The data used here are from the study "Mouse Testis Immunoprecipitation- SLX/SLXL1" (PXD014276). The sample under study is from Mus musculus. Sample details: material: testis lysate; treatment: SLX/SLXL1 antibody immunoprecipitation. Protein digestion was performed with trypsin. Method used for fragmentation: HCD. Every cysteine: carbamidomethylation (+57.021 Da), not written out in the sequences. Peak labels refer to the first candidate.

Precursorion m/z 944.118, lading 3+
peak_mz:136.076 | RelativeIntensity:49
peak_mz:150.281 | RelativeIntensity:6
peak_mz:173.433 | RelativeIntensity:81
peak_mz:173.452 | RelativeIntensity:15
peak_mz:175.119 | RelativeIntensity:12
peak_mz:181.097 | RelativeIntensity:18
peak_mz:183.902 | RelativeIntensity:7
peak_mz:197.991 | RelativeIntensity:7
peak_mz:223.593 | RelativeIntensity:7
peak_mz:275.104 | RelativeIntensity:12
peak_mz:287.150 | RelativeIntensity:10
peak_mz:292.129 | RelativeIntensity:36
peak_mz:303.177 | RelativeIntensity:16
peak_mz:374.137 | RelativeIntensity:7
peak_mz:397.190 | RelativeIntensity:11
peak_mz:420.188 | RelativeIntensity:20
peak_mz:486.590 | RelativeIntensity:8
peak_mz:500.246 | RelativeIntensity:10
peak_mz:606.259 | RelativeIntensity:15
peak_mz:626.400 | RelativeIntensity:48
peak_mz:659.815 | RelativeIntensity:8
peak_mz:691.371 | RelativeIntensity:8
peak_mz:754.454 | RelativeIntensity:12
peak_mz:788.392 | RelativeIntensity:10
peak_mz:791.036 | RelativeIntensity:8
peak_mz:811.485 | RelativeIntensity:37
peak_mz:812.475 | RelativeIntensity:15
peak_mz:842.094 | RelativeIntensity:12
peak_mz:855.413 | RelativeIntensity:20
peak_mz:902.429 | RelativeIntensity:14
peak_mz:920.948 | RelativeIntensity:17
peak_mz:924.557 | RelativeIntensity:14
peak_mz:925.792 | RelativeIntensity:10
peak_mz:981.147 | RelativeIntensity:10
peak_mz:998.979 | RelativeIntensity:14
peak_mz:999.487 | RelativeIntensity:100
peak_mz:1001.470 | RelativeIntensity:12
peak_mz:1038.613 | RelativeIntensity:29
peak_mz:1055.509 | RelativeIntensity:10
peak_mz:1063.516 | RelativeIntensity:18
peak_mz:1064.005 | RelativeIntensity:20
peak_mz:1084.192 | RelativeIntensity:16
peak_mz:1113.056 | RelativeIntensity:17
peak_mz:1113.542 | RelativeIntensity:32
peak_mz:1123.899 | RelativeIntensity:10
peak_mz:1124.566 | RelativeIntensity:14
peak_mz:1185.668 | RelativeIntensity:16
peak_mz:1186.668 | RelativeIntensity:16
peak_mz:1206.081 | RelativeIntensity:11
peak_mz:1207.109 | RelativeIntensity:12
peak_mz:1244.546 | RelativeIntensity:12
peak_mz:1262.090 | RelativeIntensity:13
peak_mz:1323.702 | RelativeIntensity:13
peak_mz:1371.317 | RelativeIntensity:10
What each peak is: 175.119 is y1 +R, 303.177 is y2 +Q, 626.400 is y5 +PLI, 754.454 is y6 +Q, 811.485 is y7 +G, 924.557 is y8 +L, 1038.613 is y9 +N, 1185.668 is y10 +F, 920.948 is y15++, 998.979 is y17++ +GV, 1063.516 is y18++ +E, 1113.056 is y19++ +V, 1206.081 is y20++ +W, 292.129 is b2 +YQ, 420.188 is b3 +Q, 606.259 is b4 +W, 275.104 is b2-NH3, 136.076 is immonium Y, 1186.668 is y10 13C
Candidates, best first:
* YQQWVEGVDQDCHFNLGQPLIQR (prob. 0.99)
Formula: C125H184N36O38S
Matched intensity: 41%
Bonds covered: 14 of 22
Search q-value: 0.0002
Source protein: Dynein axonemal heavy chain 17 (Dnah17, Q69Z23)
Position in protein: 638-660
Organism: Mus musculus
Measured neutral mass: 2829.332 Da
Order not fixed by the main ion series: Y1-Q2, G7-V8, D9-H13, P19-I21